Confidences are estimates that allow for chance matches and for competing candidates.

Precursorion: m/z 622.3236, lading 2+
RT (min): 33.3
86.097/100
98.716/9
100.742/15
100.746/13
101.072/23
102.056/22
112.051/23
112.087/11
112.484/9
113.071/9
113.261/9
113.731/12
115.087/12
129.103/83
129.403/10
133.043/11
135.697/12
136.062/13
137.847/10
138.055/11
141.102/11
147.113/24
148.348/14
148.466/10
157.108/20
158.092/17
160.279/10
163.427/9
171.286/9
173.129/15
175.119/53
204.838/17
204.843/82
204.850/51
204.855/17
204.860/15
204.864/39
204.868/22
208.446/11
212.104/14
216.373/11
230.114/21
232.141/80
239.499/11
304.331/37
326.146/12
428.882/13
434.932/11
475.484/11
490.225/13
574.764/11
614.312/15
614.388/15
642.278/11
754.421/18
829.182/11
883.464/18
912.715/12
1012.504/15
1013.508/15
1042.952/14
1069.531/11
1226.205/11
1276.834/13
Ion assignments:
86.097 L/I immonium
102.056 E immonium
112.087 R-NH3 immonium
157.108 y1-H2O+
158.092 y1-NH3+
175.119 y1+
232.141 y2+
490.225 y4+
754.421 b7+
883.464 b8+
1012.504 b9+
1013.508 b9+ 13C
1069.531 b10+
Peptide call: RLNALGEEEGR
Chance of being right: 0.90
Chemical formula: C50H86N18O19
Calculated mass: 1242.6317 Da
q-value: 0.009
Neutral mass: 1242.633 Da

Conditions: Protease used: trypsin. The mass spectrometer used for acquisition was Q Exactive.